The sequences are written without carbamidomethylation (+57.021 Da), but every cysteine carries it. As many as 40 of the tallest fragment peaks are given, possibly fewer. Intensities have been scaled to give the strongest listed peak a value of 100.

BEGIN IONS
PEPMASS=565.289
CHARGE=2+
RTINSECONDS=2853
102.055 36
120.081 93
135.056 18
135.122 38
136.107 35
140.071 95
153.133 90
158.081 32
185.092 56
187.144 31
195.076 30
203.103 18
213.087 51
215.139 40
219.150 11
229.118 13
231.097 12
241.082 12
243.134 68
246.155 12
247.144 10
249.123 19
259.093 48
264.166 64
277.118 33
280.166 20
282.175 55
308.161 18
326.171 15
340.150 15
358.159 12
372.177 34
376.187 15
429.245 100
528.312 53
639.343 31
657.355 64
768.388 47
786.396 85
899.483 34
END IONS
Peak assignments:
m/z 153.133: y1 +K(+6.02)
m/z 282.175: y2 +E
m/z 429.245: y3 +F
m/z 528.312: y4 +V
m/z 657.355: y5 +E
m/z 786.396: y6 +E
m/z 899.483: y7 +L
m/z 231.097: b2 +ET
m/z 135.122: y1-H2O
m/z 136.107: y1-NH3
m/z 264.166: y2-H2O
m/z 639.343: y5-H2O
m/z 768.388: y6-H2O
m/z 213.087: b2-H2O
m/z 326.171: b3-H2O
m/z 102.055: a1
m/z 203.103: a2
m/z 187.144: internal-TL-CO
m/z 215.139: internal-TL
m/z 219.150: internal-VF-CO
m/z 229.118: internal-EV
m/z 241.082: internal-EE-H2O
m/z 243.134: internal-LE
m/z 247.144: internal-VF
m/z 249.123: internal-FE-CO
m/z 259.093: internal-EE
m/z 277.118: internal-FE
m/z 340.150: internal-EEV-H2O
m/z 358.159: internal-EEV
m/z 372.177: internal-LEE
m/z 376.187: internal-EVF
m/z 120.081: imm F
Top hit: ETLEEVFEK(+6.02) [very strong]
Mods: a heavy SILAC label on K9 | Theoretical neutral mass: 1128.5646 Da | Explained intensity: 82% | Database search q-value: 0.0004 | Source protein: Nucleolin (Ncl, P09405) | Species: Mus musculus

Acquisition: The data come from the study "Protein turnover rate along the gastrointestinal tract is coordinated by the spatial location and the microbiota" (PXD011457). Species: Mus musculus. Sample details: treatment: germ-free. Proteins were cut into peptides with trypsin. Fragmentation mode: HCD.